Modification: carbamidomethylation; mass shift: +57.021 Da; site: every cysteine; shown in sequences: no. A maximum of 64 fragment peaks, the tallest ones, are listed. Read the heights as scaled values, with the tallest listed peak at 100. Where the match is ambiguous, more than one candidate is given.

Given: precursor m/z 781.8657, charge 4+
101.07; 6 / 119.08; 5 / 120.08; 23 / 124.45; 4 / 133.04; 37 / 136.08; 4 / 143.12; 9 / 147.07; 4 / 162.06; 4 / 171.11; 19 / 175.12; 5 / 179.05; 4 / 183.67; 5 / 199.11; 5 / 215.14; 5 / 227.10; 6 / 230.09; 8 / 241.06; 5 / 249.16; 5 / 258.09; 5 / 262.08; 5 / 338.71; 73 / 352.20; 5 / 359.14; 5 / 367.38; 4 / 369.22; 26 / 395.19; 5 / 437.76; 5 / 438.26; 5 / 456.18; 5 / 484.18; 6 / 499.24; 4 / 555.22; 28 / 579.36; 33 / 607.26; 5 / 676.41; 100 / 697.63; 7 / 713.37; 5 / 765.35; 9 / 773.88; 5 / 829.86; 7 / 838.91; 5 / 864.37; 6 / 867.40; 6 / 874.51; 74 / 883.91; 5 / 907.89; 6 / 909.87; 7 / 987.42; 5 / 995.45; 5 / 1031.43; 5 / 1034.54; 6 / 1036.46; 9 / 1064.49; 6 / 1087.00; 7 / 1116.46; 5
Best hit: CPPEAPIFDEDKMQCVATCPTPPLPPR selected as M+1
Conf.: very likely
Lower-ranked matches: nothing close
Mods: only the fixed ones
Theoretical neutral mass: 3122.4334 Da
Taxon: Homo sapiens
Neutral mass: 3123.434 Da (M+1 peak)
Marked peaks: y1+ (175.12), y3+ (369.22), y5+ (579.36), y6+ (676.41), y6++ (338.71), y8+ (874.51), y8++ (437.76), y9+ (1034.54), b2+ (258.09), b4+ (484.18), b5+ (555.22), b7+ (765.35), b14++ (829.86), b15++ (909.87), y3-NH3+ (352.20), b18-H2O++ (1036.46), b19-H2O++ (1116.46), a1+ (133.04), a2+ (230.09), int(VA-CO) (143.12), int(VA) (171.11), int(PT) (199.11), int(PE) (227.10), int(TC) (262.08), int(TCP) (359.14), int(PPEA) (395.19), imm. Q (101.07), imm. F (120.08), y8++ M+1 (438.26)

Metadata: The sample was obtained from Homo sapiens. Sample details: fraction: 05. Proteolysis was carried out with trypsin. Fragmented using HCD.